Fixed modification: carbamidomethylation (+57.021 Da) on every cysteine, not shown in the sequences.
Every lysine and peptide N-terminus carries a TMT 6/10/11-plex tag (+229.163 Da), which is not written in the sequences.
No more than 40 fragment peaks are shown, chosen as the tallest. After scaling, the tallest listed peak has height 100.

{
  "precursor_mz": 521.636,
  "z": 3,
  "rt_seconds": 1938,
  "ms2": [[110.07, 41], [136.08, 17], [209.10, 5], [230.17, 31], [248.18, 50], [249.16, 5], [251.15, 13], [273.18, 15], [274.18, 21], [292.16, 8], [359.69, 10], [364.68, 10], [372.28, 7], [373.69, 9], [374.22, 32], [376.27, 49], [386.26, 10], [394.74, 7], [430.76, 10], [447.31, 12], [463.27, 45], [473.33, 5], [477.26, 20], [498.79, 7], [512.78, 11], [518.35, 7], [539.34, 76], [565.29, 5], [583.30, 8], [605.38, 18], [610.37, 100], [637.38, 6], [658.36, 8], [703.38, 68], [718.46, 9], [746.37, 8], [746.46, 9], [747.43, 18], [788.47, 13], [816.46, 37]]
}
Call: EHSYVLSAAK
Posterior probability: 0.99
Explained intensity: 28% | Cleavages seen: 7 of 9 | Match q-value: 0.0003 | Protein: Zinc finger protein 185 with LIM domain (ZNF185, A0ABI7VS07)
Annotation:
110.07 → Imm-H
136.08 → Imm-Y
230.17 → cleaved tag
292.16 → b3(2+)
364.68 → b4-H2O(2+)
373.69 → b4(2+)
376.27 → y1
447.31 → y2
518.35 → y3
565.29 → b3-H2O
583.30 → b3
605.38 → y4
718.46 → y5
746.37 → b4

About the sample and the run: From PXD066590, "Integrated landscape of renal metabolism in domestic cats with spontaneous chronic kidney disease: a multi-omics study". Source organism: Felis catus. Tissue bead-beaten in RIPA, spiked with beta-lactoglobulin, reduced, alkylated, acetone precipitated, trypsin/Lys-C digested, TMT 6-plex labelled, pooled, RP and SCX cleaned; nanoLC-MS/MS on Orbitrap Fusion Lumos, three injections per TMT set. Experimental condition: material: kidney cortex. Proteins were proteolysed with trypsin. The data come from Orbitrap Fusion Lumos.